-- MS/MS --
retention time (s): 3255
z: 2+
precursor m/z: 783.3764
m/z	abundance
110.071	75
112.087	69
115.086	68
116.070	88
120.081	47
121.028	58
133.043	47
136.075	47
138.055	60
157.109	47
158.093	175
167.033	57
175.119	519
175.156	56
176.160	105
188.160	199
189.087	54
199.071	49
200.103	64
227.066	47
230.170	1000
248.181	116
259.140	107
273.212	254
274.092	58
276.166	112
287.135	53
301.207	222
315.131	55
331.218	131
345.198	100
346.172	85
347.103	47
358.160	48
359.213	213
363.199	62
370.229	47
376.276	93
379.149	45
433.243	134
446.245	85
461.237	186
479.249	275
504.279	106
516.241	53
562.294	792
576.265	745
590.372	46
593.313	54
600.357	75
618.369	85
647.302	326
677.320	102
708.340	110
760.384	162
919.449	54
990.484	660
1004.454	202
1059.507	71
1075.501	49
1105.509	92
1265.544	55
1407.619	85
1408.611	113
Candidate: [TMT6plex]-AC[Carbamidomethyl]N[Deamidated]AIEDAQSTR
Confidence in the match: high
Other candidates: none in contention
Modified residues: a TMT 6/10/11-plex tag on the N-terminus, carbamidomethylation on C2 and deamidation on N3; Monoisotopic mass: 1564.7354 Da; Precursor error: +1.8 ppm; Protein match: Intermembrane lipid transfer protein VPS13C (VPS13C, Q709C8); Residues: 3722-3733; Organism: Homo sapiens; Precursor neutral mass: 1564.738 Da; Order not fixed by the main ion series: none
Fragment matches:
175.119 → y1
276.166 → y2
363.199 → y3
562.294 → y5
677.320 → y6
919.449 → y8
990.484 → y9
1105.509 → y10
1265.544 → y11
301.207 → b1
461.237 → b2
576.265 → b3
647.302 → b4
760.384 → b5
1004.454 → b7
1075.501 → b8
157.109 → y1-H2O
158.093 → y1-NH3
259.140 → y2-NH3
346.172 → y3-NH3
273.212 → a1
433.243 → a2
189.087 → internal-ST
200.103 → internal-AQ
287.135 → internal-AQS
315.131 → internal-DAQ
347.103 → internal-C[Carbamidomethyl]N[Deamidated]A
358.160 → internal-IED
112.087 → immonium R-NH3
133.043 → immonium C(cam)
230.170 → whole tag

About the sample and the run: This one is from Homo sapiens. Sample details: strain: KKU-100; material: biliary tract cancer cells; extract: whole proteome. The digestion used trypsin. Data were collected on Q Exactive.